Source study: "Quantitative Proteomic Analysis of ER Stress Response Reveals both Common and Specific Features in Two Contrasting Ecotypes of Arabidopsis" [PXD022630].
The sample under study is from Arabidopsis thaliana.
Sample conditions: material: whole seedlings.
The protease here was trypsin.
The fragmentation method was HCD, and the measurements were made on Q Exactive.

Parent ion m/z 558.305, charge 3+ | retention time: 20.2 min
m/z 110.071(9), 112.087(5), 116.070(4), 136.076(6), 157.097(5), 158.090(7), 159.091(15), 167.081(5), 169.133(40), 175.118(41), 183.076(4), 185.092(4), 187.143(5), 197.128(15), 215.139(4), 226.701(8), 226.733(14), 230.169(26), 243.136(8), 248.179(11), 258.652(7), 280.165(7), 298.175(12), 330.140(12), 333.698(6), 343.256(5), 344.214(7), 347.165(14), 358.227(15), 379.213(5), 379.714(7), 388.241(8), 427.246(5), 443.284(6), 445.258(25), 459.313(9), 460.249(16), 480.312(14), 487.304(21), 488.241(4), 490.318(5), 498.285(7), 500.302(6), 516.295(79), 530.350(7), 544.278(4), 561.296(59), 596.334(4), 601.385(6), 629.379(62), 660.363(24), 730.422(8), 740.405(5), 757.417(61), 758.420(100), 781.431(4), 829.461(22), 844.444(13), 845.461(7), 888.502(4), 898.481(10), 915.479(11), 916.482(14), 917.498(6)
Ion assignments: y1 = 175.118, y3 = 347.165, y4 = 460.249, y5 = 561.296, y6 = 660.363, y7 = 757.417, y7(2+) = 379.213, y8 = 844.444, y9 = 915.479, b1 = 358.227, b2 = 445.258, b3 = 516.295, b4 = 629.379, b5 = 758.420, b6 = 829.461, b7 = 916.482, y1-17 = 158.090, y3-17 = 330.140, b2-18 = 427.246, b3-18 = 498.285, b5-18 = 740.405, b7-18 = 898.481, a4 = 601.385, a5 = 730.422, a7 = 888.502, internal SP-28 = 157.097, internal SP-18 = 167.081, internal PV-28 = 169.133, internal SP = 185.092, internal TI-28 = 187.143, internal PV = 197.128, internal TI = 215.139, internal LE = 243.136, internal PVT-18 = 280.165, internal PVT = 298.175, R-17 immonium = 112.087, intact tag = 230.169, y8 iso1 = 845.461, b7 iso1 = 917.498
Sequence: [+229.1629]-QSALEASPVTIGDR 99%
Modifications: a TMT 6/10/11-plex tag on the N-terminus; Monoisotopic mass: 1671.8995 Da; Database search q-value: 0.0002; Residues whose order the peaks leave open: G12-D13